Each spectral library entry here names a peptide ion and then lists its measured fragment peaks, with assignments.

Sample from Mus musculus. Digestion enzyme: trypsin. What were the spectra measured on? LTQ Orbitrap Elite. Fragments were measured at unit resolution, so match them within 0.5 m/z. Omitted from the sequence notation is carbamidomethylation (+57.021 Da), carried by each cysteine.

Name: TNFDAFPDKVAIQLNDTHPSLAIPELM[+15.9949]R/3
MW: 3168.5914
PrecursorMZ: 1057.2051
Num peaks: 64
597.48 7
661.38 12 y5
691.10 5
696.39 4 b6
788.19 3
825.67 4
846.73 5
871.22 3
893.44 3
898.35 4
899.36 3
937.44 4
946.24 3 b17^2
951.05 3
964.32 5
965.54 3
982.84 4
985.97 6
987.07 3
989.89 3
992.79 5
1000.72 6
1001.37 3
1003.25 4
1005.86 14 b18-18^2 or b18-17^2
1014.88 23 b18^2
1018.46 4
1021.93 9
1026.36 4
1030.27 5
1031.13 13
1035.89 24
1036.54 100 b9
1037.79 3
1039.93 8
1041.07 3
1043.00 4
1045.83 4
1078.69 13
1079.71 6
1123.08 3
1135.91 4
1142.66 26 y10
1143.62 15 y10 iso1
1144.83 4
1198.80 4 b22^2
1205.56 3
1206.16 12
1206.91 8
1228.50 4
1237.76 12 y22^2
1238.85 33
1247.03 4
1255.63 15 b23^2
1256.75 7
1271.05 3
1311.67 6
1315.71 3
1319.86 3 b12
1347.18 4
1368.74 3
1432.19 3
1447.95 3
1789.96 7 b16
Confidence in the match: 99%

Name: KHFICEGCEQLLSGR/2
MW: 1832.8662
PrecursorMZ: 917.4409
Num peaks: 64
285.16 4
319.06 3 y3
380.10 3
395.18 3 b3-18
413.21 3 b3
432.23 4 y4
526.22 4 b4
545.28 3 y5
673.37 5 y6
687.49 2
785.11 3 y13^2
802.04 4
803.41 3
811.27 2
815.38 6 b6
816.43 2 b6 iso1
844.10 2
844.92 12
853.14 10
853.75 100 y14^2
854.56 9
855.48 3
858.72 9
865.10 3
872.21 5
873.53 2
878.24 2
882.74 3
885.51 2
886.45 3
887.39 2
888.37 4
892.04 2
895.74 2
896.81 18
900.05 15
901.44 5
903.03 2
905.04 4
908.60 8 p-18^2
909.53 3
939.74 2
962.45 3 y8
963.53 2 y8 iso1
1019.53 15 y9
1020.53 8 y9 iso1
1021.68 2
1148.59 8 y10
1149.77 3 y10 iso1
1161.44 3 b9
1162.51 2 b9 iso1
1291.54 2 y11-17
1308.64 17 y11
1309.65 13 y11 iso1
1310.71 4
1404.80 2
1421.73 16 y12
1422.74 11 y12 iso1
1423.67 6
1515.95 3
1516.77 2
1568.77 20 y13
1569.78 17 y13 iso1
1570.92 7
Confidence in the match: 99%

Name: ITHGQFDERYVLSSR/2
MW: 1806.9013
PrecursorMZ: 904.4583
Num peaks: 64
505.54 12 y8^2
537.39 9 b5
561.39 11 y5
585.28 21
724.49 26 y6
725.59 10 y6 iso1
729.29 19
767.60 16
774.25 10
781.52 12 b7-18
788.86 15
789.66 14
797.61 28 y13^2
799.47 89 b7
800.49 37 b7 iso1
815.89 10
817.63 20
823.54 54
835.72 15
839.60 12
840.53 30
847.86 9
848.54 14
851.44 22
852.11 9
853.43 27
854.68 10
864.86 14
865.47 13
866.53 31
873.88 14
874.79 47
878.69 10
880.53 30 y7
881.63 10 y7 iso1
882.82 59
884.10 13
885.41 10
886.93 48
887.65 14
889.52 16
890.26 22
892.35 11
893.45 11
895.52 66 p-18^2
896.34 32
928.43 13 b8
949.73 15
950.62 9
961.25 10
989.54 10
991.60 18 y8-18
992.79 25
993.52 10
1009.64 100 y8
1010.57 46 y8 iso1
1060.75 19
1061.71 11
1140.61 10
1197.43 9
1233.34 12
1254.82 10
1440.06 10
1441.09 12
Confidence in the match: 99%

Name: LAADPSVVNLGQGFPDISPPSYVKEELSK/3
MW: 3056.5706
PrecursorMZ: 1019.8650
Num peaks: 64
371.20 5 b4
571.38 4
638.81 11 y11^2
639.48 6
654.44 5 b7
682.73 10 y12^2
700.60 4
739.23 4
753.60 4 b8
844.97 15 y15^2
845.63 6
846.33 4
896.33 7
896.98 54
920.26 4
929.58 4
934.82 4
935.76 4
947.37 12 y17^2
948.11 3
958.62 8 y27^3
980.65 4 b10
981.62 3
985.54 4
995.25 3
998.94 4
1002.38 6
1003.31 3
1004.85 4
1039.66 16 y19^2
1040.71 6
1048.31 5
1096.45 8
1097.30 3
1122.18 3
1153.25 18 y21^2
1153.95 17 b23-18^2
1166.00 4
1171.57 7
1180.55 6
1203.00 38 y22^2
1203.93 12
1236.36 5
1245.43 16
1252.91 8
1276.73 8 y11
1277.75 4 y11 iso1
1295.79 5 y24^2
1296.45 7
1297.29 3
1335.73 5
1336.36 4
1344.28 51 y25^2
1345.07 100
1345.98 11
1364.00 4
1369.94 5
1370.93 3
1401.71 4 y26^2
1402.40 12
1403.43 5
1437.22 5 y27^2
1437.86 17
1438.81 5
Confidence in the match: 99%